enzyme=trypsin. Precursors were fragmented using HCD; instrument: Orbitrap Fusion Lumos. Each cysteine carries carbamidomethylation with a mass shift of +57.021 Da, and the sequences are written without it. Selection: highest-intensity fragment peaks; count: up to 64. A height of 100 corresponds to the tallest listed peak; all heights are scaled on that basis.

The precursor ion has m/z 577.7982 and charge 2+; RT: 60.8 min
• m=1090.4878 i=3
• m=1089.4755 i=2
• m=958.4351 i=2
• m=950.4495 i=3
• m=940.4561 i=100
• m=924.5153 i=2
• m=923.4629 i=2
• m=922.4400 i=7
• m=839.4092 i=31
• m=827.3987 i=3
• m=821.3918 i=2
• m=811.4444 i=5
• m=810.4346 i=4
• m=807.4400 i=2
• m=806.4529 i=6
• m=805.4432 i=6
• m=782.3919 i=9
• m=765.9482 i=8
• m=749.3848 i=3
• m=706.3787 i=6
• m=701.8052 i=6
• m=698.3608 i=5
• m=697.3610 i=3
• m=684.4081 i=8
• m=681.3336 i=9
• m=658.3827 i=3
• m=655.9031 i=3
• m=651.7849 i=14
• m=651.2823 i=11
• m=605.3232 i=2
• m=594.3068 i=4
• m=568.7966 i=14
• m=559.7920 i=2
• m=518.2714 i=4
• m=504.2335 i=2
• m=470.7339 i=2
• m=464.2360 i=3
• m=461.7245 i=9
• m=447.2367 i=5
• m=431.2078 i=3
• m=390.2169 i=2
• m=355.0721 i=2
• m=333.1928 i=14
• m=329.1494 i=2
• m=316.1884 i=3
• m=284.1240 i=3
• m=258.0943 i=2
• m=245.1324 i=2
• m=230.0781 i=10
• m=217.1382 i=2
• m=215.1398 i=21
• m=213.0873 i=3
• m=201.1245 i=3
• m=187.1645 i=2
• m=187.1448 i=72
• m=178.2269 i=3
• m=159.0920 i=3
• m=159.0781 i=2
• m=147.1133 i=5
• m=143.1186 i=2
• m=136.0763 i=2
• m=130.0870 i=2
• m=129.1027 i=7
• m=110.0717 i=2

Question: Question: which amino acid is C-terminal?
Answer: Residue: lysine (K).

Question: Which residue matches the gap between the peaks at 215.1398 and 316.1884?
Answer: The gap comes to 101.0486. The residue that fits is threonine (T), residue mass 101.0477.

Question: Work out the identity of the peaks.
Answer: 129.1027 y1-H2O; 130.0870 y1-NH3; 147.1133 y1; 159.0781 int(TG); 159.0920 Imm-W; 187.1448 a2; 215.1398 b2; 316.1884 b3; 333.1928 y2; 390.2169 y3; 447.2367 y4; 461.7245 y9-H2O(2+); 470.7339 y9(2+); 518.2714 y10-H2O(2+); 568.7966 p-H2O(2+); 594.3068 y5; 681.3336 y6; 782.3919 y7; 821.3918 y8-H2O; 839.4092 y8; 922.4400 y9-H2O; 940.4561 y9

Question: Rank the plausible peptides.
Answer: TLTGTSFGGWK [0.99]

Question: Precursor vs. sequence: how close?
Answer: Calculation gives m/z 577.7957, hence an error of +4.4 ppm.